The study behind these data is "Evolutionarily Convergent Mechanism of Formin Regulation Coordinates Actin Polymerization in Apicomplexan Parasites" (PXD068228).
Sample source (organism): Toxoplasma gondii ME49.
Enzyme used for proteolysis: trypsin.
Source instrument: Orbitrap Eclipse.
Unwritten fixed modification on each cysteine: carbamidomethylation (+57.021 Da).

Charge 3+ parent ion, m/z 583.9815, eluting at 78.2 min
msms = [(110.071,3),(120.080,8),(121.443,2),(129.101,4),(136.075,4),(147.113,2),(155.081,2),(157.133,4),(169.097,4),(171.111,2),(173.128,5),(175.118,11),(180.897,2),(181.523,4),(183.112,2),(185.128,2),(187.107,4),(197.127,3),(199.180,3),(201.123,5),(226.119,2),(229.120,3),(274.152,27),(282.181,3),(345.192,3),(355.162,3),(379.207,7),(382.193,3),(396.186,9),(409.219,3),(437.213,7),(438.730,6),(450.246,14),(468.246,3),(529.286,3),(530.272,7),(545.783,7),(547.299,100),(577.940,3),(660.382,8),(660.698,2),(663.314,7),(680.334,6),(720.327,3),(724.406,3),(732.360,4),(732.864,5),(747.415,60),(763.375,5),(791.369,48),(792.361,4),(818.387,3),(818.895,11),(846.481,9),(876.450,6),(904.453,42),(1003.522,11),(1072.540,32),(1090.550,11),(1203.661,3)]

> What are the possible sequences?
ALDHPEQLVSLPAGFR, probability 0.99

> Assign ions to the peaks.
imm. H = 110.071, imm. F = 120.080, a2 = 157.133, int(PA) = 169.097, int(SL-CO) = 173.128, y1 = 175.118, int(SL-H2O) = 183.112, b2 = 185.128, int(VS) = 187.107, int(SL) = 201.123, int(PAG) = 226.119, int(LD) = 229.120, y5 2+ = 274.152, int(LPA) = 282.181, int(PEQ) = 355.162, y3 = 379.207, b7 2+ = 396.186, a4 = 409.219, b4 = 437.213, y4 = 450.246, int(PEQL) = 468.246, y5-NH3 = 530.272, b10 2+ = 545.783, y5 = 547.299, y6 = 660.382, b6 = 663.314, y7 = 747.415, a7 = 763.375, b7 = 791.369, y8 = 846.481, b8 = 904.453, b9 = 1003.522, b10-H2O = 1072.540, b10 = 1090.550

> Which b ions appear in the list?
b2, b4, b6, b7, b8, b9 and b10.

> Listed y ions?
y1, y3, y4, y5, y6, y7 and y8.

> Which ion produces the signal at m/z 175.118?
m/z: 175.118 | Ion: y1 | Description: the last residue (R), charge 1+

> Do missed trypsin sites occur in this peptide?
No site was missed.